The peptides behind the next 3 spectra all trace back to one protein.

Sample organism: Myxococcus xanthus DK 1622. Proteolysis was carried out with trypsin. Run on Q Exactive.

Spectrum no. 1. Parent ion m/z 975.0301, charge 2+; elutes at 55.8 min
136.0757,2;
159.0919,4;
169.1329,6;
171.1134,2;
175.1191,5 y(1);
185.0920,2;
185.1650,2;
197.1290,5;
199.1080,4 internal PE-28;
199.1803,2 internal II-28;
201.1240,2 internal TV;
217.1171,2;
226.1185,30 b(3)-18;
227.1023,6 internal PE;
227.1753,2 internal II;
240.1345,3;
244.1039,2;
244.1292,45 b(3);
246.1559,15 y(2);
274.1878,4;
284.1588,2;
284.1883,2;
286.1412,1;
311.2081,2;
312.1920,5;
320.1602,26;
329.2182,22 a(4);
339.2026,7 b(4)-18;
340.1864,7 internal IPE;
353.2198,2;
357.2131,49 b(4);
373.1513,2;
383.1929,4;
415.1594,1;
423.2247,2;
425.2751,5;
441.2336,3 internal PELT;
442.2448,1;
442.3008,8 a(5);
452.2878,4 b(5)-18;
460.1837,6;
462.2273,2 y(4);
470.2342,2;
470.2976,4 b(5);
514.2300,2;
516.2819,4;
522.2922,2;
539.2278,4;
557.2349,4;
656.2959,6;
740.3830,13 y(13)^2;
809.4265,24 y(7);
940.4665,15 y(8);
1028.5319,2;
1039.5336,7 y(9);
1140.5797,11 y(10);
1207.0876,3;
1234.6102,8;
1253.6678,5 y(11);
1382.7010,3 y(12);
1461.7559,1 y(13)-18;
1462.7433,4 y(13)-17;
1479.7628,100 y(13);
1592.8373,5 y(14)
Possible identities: {"GSVIIPELTVMPHITDAR": "near certain"}

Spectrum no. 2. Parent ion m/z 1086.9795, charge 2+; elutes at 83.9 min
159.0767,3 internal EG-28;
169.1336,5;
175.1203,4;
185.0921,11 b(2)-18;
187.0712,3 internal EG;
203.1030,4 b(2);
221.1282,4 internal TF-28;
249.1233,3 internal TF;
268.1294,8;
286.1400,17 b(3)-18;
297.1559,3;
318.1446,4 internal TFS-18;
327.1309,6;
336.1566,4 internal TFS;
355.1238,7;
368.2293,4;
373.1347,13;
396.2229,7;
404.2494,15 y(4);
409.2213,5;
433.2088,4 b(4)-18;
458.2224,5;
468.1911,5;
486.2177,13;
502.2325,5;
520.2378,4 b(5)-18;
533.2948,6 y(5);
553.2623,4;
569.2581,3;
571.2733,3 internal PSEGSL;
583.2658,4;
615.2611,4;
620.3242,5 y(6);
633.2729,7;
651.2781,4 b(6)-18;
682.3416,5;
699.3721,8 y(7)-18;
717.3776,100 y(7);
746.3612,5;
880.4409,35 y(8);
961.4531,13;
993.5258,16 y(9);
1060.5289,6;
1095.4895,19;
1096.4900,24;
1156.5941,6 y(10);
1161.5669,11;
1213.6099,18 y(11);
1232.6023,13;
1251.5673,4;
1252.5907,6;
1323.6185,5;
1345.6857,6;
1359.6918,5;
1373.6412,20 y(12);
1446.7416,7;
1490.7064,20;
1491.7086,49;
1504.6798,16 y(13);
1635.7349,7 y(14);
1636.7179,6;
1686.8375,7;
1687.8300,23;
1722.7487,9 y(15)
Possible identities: {"TTTFSMMC[Carbamidomethyl]GYLYPSEGSLK": "very likely"}
Likely interfering peptide: IENENQTLATVSFQNYFR, 2+, precursor 1087.53. Ions: y(1) at 175.1203 | b(4) at 486.2177 | y(7) at 961.4531 | y(9) at 1161.5669 | y(10) at 1232.6023 | y(11) at 1345.6857 | y(12) at 1446.7416

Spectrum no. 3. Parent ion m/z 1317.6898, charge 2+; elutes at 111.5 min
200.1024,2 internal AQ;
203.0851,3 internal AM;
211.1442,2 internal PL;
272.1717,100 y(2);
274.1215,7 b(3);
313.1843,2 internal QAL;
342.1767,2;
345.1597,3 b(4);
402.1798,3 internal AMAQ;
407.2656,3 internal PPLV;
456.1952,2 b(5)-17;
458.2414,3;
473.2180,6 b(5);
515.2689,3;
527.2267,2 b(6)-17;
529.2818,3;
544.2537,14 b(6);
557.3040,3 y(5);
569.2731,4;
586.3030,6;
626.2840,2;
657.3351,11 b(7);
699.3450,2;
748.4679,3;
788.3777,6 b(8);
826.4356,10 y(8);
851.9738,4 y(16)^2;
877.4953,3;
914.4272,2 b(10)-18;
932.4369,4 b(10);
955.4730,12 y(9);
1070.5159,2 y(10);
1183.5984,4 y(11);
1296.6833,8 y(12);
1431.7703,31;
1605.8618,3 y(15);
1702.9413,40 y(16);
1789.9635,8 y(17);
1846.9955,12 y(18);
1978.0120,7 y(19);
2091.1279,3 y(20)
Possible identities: {"AAMAQALMGSPPLVLLDEPTAGLDPR": "near certain"}

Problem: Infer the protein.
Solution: ABC transporter, ATP-binding protein (MXAN_3208, Q1D7G4).

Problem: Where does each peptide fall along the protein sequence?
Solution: TTTFSMMCGYLYPSEGSLK (45-63), AAMAQALMGSPPLVLLDEPTAGLDPR (142-167), GSVIIPELTVMPHITDAR (233-250).

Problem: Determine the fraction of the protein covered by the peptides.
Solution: Coverage 21% (63/302 residues).